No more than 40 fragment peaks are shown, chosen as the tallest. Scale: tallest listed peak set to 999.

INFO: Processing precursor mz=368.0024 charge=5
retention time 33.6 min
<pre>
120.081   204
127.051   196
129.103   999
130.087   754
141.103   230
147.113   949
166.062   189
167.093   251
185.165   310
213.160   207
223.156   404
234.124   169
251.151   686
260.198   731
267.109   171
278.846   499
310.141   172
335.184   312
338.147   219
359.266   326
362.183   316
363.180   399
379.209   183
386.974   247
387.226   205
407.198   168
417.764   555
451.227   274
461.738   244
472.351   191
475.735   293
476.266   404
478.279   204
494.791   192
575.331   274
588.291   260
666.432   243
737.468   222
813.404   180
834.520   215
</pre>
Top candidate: DGELHIAEHPAGHLVLK - high
Mods: none | Theoretical neutral mass: 1834.9690 Da | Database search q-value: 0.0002 | Taxon: Homo sapiens | Precursor neutral mass: 1834.976 Da | Stretches of unproven order: D1-H9, G12-H13
Assigned peaks:
ion	m/z
y1 +K	147.113
y2 +L	260.198
y3 +V	359.266
y4 +L	472.351
y6 +GH	666.432
y7 +A	737.468
y8 +P	834.520
y8 2+	417.764
y8 3+	278.846
y1-H2O	129.103
y1-NH3	130.087
internal AEH	338.147
internal HPAG	363.180
internal AGHL	379.209
internal PAGHL	476.266
internal PAGHLV	575.331

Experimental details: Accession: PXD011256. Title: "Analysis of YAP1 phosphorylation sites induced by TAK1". Organism(s): Homo sapiens. Sample conditions: strain: HEK293T; material: cells; genotype: Flag-YAP with HA-TAK1 kinase-dead overexpression; extract: anti-Flag immunoprecipitate (YAP). Enzymatic digestion was performed using trypsin. Fragmentation was carried out by HCD, with LTQ Orbitrap Elite as the instrument.